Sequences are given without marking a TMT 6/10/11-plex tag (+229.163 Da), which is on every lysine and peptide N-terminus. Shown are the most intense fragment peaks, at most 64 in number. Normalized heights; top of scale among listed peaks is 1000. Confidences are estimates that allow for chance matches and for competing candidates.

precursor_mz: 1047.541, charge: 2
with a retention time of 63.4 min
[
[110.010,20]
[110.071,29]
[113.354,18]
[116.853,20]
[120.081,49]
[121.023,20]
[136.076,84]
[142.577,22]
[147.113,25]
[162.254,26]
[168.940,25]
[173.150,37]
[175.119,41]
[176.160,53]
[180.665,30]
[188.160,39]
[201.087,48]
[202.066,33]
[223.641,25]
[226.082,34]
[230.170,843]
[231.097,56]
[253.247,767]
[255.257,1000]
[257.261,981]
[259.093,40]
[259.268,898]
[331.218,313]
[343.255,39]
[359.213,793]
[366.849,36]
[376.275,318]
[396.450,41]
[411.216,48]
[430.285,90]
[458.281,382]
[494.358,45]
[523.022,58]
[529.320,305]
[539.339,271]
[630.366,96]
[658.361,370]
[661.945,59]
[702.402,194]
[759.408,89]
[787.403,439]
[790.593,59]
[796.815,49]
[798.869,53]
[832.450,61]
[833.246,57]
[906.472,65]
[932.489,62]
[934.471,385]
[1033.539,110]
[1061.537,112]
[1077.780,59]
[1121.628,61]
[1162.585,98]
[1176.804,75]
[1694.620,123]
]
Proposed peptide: EVAEEFVETEYYK [very strong, 99%]
Monoisotopic mass: 2093.0610 Da | Explained intensity: 53% | Cleavages seen: 11 of 12 | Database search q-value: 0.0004 | From protein: Maternal effect embryo arrest 59 (KIW84_054602, A0A9D5AIK6)
Fragment matches: 120.08 -> imm. F; 136.08 -> imm. Y; 201.09 -> int AE; 230.17 -> intact tag; 231.10 -> int ET; 259.09 -> int EE; 331.22 -> a1; 359.21 -> b1; 376.28 -> y1; 430.29 -> a2; 458.28 -> b2; 529.32 -> b3; 539.34 -> y2; 630.37 -> a4; 658.36 -> b4; 702.40 -> y3; 759.41 -> a5; 787.40 -> b5; 906.47 -> a6; 932.49 -> y5; 934.47 -> b6; 1033.54 -> b7; 1061.54 -> y6; 1162.59 -> b8

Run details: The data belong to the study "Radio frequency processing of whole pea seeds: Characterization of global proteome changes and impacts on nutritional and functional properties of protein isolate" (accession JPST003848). Taxonomy: Lathyrus oleraceus subsp. oleraceus. Sample details: material: seed protein isolate. Proteins were proteolysed with trypsin. Run on Q Exactive.